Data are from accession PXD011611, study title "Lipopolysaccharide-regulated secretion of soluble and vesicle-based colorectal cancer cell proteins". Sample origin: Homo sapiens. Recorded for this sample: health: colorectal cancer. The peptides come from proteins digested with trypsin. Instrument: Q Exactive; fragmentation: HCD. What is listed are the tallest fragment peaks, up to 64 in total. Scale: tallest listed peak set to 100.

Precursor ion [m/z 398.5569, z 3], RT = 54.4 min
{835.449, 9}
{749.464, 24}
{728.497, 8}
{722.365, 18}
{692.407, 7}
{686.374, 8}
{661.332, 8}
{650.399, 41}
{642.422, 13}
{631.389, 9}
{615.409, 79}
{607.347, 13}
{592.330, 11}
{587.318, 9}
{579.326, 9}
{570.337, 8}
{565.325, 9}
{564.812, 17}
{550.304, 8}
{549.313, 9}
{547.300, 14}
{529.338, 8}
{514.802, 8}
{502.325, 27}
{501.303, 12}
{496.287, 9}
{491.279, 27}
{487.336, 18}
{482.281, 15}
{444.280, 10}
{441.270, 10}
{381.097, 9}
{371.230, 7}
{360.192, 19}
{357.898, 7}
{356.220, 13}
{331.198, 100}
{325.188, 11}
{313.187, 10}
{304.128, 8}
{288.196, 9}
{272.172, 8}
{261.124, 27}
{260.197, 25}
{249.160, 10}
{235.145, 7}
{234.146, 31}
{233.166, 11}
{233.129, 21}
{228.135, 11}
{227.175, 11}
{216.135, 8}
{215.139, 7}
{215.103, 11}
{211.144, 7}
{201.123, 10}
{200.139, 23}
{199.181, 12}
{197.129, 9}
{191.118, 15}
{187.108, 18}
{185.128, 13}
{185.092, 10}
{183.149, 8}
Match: NLPYVYIPSK
How sure: 99%
Runners-up: none in contention
Modifications: none
Elemental formula: C58H88N12O15
Precursor mass error: -0.3 ppm
Backbone bonds with an ion: 6 of 9
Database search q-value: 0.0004
Protein: H/ACA ribonucleoprotein complex subunit 2 (NHP2, Q9NX24)
Protein's organism: Homo sapiens
Measured neutral mass: 1192.649 Da
Order taken from the database: N1-L2, Y4-V5, S9-K10
Annotation: a2 200.139, y2-H2O 216.135, b2 228.135, y2 234.146, y3-H2O 313.187, b3 325.188, y3 331.198, int. PYV 360.192, y4 444.280, b5 587.318, y5 607.347